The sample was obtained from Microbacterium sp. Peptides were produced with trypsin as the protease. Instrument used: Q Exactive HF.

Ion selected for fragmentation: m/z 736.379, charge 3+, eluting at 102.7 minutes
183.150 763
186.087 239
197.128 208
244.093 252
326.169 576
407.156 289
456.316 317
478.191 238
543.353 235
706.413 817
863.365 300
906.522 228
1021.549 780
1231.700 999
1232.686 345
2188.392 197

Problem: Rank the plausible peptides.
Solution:
1. NEYAEAGQIPIDSIYSPVLK, 99%

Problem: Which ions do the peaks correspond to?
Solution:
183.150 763 ?
186.087 239 internal GQ
197.128 208 internal PV
244.093 252 b2
326.169 576 internal PID
407.156 289 b3
456.316 317 y4
478.191 238 b4
543.353 235 y5
706.413 817 y6
863.365 300 b8
906.522 228 y8
1021.549 780 y9
1231.700 999 y11
1232.686 345 ?
2188.392 197 ?